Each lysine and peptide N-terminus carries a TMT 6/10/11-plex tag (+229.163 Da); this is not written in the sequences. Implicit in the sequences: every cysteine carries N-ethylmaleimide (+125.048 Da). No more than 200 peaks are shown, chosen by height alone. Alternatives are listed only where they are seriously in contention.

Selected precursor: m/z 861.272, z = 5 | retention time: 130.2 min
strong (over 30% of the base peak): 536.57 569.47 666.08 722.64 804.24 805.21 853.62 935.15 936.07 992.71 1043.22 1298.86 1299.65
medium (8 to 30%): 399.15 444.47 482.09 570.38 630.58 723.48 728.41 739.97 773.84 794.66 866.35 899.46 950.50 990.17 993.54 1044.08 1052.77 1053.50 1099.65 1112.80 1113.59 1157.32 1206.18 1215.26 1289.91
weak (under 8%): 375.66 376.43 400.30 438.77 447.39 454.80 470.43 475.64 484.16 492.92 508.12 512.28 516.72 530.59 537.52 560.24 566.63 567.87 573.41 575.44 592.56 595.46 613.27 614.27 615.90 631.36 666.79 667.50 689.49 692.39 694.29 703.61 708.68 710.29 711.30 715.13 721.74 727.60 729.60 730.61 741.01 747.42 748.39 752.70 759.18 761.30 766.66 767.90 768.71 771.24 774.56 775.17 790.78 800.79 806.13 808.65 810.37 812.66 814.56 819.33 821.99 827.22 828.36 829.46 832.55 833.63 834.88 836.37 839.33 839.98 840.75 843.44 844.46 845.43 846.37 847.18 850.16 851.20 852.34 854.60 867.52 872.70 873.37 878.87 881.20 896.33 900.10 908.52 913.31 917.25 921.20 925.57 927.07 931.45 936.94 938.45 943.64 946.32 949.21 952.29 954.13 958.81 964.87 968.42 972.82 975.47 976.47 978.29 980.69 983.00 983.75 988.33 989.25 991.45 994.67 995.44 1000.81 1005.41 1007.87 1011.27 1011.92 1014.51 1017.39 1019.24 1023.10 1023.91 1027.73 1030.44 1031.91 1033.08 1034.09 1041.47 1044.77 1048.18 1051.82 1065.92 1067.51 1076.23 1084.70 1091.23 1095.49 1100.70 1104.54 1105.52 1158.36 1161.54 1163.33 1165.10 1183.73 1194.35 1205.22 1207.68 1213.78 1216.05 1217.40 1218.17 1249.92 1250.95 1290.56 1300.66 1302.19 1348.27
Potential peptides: {"KGSITSVQAIYVPADDLTDPAPATTFAHLDATTVLSR as its M+1 isotope": "high"}
Modified residues: only the fixed ones
Chemical formula: C186[13C]8H312N46[15N]2O61
Bond coverage: 12 of 36
Taxon: Mus musculus
Marked peaks: y25 2+ (1298.86), y18 2+ (935.15), b11 2+ (804.24), y19 2+ (992.71), b12 2+ (853.62), y20 2+ (1043.22), b10 2+ (722.64), b9 2+ or y12 2+ (666.08), y25 3+ (866.35), y21 2+ (1099.65), b16 2+ (1052.77), y26 3+ (899.46), y22 2+ (1157.32), y10 (1112.80), b8 2+ (630.58), y11 (1183.73), y7 (747.42)

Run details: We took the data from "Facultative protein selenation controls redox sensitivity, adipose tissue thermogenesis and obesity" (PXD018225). The sample is from Mus musculus. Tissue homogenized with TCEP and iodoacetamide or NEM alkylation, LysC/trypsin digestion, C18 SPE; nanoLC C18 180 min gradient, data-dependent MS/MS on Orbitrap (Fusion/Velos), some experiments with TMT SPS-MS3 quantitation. Proteins were proteolysed with trypsin. Instrument = LTQ Orbitrap Velos; fragmentation = CID. The fragment scans are low resolution (about ±0.5 m/z).